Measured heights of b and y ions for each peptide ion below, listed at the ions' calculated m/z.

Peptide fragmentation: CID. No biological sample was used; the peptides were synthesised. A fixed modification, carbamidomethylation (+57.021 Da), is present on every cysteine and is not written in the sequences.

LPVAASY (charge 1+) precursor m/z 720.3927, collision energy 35
211.144/20 <b2>
269.113/70 <y2>
310.213/140 <b3>
340.150/30 <y3>
381.250/270 <b4>
411.187/80 <y4>
452.287/689 <b5>
510.256/50 <y5>
539.319/999 <b6>
607.309/290 <y6>

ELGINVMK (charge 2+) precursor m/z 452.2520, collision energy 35
147.113/60 <y1>
243.134/80 <b2>
278.153/130 <y2>
331.189/60 <y6++>
377.222/80 <y3>
387.731/20 <y7++>
491.265/999 <y4>
604.349/30 <y5>
661.370/230 <y6>

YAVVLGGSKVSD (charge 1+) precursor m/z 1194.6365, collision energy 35
433.245/20 <b4>
448.240/40 <y4>
535.272/30 <y5>
546.329/50 <b5>
592.294/40 <y6>
603.350/50 <b6>
649.315/130 <y7>
660.372/40 <b7>
747.404/100 <b8>
762.399/150 <y8>
861.468/110 <y9>
875.499/210 <b9>
960.536/60 <y10>
974.567/999 <b10>
1031.573/10 <y11>
1061.599/280 <b11>